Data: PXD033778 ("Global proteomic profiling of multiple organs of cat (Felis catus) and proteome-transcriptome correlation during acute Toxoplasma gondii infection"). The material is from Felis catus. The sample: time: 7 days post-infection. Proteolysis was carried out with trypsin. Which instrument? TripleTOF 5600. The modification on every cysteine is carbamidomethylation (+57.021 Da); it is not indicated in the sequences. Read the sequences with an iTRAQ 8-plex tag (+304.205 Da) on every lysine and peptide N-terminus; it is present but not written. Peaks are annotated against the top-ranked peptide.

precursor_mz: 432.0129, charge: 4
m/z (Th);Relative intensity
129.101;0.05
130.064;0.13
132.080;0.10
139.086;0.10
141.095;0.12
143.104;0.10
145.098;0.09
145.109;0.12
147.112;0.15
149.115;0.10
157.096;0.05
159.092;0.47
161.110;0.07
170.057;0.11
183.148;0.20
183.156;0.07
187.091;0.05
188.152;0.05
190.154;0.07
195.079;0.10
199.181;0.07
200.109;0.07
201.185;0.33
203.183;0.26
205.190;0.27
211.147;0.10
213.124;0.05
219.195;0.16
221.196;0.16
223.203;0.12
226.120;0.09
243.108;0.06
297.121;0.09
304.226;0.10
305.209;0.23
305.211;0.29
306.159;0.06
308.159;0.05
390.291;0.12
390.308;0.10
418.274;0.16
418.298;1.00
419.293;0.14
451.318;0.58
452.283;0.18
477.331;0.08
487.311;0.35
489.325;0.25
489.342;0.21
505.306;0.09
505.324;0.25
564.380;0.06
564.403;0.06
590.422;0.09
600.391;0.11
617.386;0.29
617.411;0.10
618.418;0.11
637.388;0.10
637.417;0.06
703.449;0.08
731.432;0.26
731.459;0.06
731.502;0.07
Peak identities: b1 (418.298), y1 (451.318), Imm-W (159.092), b3 (617.386), intact tag (305.211), b4 (731.432), b2 (489.325), y2 (637.388), a1 (390.308)
Peptide: LAQNPLFWK
How sure: confident
Next best: none close
Molecular formula: C69[13C]14H129N19[15N]2O18 | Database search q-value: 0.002 | Protein: Protein Hikeshi (HIKESHI, A0ABI7YJD1) | Protein positions: 149-157 | Residues whose order the peaks leave open: P5-F7